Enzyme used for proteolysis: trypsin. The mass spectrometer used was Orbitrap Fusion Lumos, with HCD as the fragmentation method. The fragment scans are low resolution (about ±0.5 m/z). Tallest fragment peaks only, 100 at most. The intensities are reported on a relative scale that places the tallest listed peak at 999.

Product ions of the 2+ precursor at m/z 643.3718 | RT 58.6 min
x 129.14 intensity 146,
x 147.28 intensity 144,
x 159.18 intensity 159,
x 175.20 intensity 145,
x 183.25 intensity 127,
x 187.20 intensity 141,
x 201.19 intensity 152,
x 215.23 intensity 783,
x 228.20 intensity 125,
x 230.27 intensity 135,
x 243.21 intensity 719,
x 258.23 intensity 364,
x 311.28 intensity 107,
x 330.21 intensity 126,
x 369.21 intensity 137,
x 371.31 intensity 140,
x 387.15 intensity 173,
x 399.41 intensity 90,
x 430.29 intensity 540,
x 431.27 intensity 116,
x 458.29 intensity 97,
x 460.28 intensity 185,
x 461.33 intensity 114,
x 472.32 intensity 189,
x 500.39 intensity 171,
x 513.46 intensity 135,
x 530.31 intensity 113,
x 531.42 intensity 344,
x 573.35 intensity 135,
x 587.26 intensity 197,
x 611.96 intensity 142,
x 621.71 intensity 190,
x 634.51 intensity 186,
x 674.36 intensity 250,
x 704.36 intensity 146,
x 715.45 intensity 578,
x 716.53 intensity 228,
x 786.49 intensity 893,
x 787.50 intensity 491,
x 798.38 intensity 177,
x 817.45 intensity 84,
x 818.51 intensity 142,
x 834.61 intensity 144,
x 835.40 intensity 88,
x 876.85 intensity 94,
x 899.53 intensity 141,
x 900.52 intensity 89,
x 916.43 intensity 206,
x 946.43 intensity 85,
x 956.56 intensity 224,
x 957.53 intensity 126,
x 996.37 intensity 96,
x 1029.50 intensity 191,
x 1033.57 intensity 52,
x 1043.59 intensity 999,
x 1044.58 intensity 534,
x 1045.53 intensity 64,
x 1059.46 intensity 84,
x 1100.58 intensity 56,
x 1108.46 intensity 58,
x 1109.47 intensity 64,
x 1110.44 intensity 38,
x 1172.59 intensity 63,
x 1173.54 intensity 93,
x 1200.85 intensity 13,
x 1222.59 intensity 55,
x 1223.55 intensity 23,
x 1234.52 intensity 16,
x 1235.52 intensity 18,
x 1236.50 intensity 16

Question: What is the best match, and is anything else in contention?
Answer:
1. LESGLAALTPSVK | 0.99

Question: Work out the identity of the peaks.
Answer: 129.14 y1-18; 215.23 a2; 228.20 y2-18; 243.21 b2; 330.21 b3; 369.21 b4-18; 387.15 b4; 430.29 y4; 431.27 y4 M+1; 472.32 a5; 500.39 b5; 531.42 y5; 634.51 p-18^2; 715.45 y7; 716.53 y7 M+1; 786.49 y8; 787.50 y8 M+1; 899.53 y9; 900.52 y9 M+1; 956.56 y10; 957.53 y10 M+1; 1043.59 y11; 1044.58 y11 M+1; 1172.59 y12

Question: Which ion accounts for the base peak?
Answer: The ion observed at m/z 1043.59 is y11. It represents the last 11 residues (SGLAALTPSVK), charge 1+.

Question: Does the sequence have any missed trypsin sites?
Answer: Zero missed sites.

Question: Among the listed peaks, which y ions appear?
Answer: y4, y5, y7, y8, y9, y10, y11 and y12.

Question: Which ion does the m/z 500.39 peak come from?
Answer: The ion b5 accounts for m/z 500.39: the first 5 residues (LESGL), charge 1+.